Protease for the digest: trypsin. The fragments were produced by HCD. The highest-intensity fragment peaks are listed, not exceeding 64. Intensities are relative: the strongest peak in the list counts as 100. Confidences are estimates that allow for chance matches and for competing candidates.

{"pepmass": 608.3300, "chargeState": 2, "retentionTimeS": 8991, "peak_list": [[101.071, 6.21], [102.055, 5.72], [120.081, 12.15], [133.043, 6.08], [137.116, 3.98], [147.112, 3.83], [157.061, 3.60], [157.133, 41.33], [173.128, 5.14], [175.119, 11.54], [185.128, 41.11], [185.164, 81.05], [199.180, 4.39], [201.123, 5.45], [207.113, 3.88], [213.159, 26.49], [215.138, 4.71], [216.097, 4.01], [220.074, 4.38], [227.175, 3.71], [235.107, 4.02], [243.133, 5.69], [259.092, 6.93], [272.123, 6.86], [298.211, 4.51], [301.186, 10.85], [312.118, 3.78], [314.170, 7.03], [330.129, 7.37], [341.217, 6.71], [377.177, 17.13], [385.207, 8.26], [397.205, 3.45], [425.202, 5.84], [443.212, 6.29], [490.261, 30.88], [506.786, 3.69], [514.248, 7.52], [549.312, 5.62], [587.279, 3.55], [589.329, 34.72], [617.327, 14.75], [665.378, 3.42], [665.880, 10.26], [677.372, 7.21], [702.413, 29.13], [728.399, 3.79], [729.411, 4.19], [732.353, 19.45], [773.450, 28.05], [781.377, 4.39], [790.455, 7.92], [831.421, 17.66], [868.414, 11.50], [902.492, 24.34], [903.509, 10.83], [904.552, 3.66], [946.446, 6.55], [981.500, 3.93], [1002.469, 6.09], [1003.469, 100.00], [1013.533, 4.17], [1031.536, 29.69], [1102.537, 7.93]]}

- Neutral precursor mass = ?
  1214.645 Da, from (m/z − 1.00728) × 2.

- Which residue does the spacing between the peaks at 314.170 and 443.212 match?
  The distance between the peaks is 129.042, which fits the residue mass of glutamate (E), 129.043.

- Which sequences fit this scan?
  ALQ[Deamidated]EALVLSDR (0.99)

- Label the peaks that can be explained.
  102.055: immonium E, 157.133: a2, 175.119: y1, 185.128: b2, 312.118: int(Q[Deamidated]EA-18), 314.170: b3, 330.129: int(Q[Deamidated]EA), 377.177: y3, 425.202: b4-18, 443.212: b4, 490.261: y4, 514.248: b5, 589.329: y5, 702.413: y6, 773.450: y7, 902.492: y8, 1013.533: y9-18, 1031.536: y9

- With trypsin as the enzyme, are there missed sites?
  There are none.